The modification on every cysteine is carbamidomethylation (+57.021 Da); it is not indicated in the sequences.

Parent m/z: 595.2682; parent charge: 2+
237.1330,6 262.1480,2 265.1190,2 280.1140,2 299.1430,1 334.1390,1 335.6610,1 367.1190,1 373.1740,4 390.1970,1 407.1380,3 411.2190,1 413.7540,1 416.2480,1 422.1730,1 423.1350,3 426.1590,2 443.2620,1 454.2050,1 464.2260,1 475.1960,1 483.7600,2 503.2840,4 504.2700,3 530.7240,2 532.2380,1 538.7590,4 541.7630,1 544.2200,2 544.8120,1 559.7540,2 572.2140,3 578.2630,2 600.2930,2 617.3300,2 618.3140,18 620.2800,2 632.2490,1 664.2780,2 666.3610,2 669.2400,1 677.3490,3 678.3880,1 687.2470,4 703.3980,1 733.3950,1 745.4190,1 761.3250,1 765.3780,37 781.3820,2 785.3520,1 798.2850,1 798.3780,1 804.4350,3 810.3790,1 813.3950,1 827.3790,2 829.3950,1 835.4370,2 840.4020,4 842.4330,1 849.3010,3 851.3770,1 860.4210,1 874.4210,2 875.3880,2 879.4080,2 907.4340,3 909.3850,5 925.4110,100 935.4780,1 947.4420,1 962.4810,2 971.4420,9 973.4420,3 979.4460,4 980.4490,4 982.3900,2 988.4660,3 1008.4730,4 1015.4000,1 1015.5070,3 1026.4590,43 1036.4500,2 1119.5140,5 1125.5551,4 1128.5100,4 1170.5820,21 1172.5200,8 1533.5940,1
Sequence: YTCFDIQDK
Match confidence: near certain, 99%
PTMs: only the fixed ones
Molecular formula: C52H76N12O18S
Theoretical neutral mass: 1188.5121 Da
Precursor error: +8.2 ppm
Intensity explained: 55%
Backbone bonds with an ion: 6 of 8
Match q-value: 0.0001
Protein: Glutamate decarboxylase (AM587_10012440, W2FUU6)
Observed mass: 1188.522 Da
Order taken from the database: Q7-K9
Peaks accounted for: 265.1190 is b(2), 373.1740 is y(3)-NH3, 390.1970 is y(3), 407.1380 is b(3)-H2O, 423.1350 is CFD internal, 454.2050 is y(7)-H2O^2, 503.2840 is y(4), 544.2200 is a(4), 572.2140 is b(4), 618.3140 is y(5), 669.2400 is b(5)-H2O, 687.2470 is b(5), 765.3780 is y(6), 925.4110 is y(7), 1026.4590 is y(8)

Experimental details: Origin (species): Phytophthora nicotianae. Digested with trypsin. Acquisition instrument: timsTOF Pro.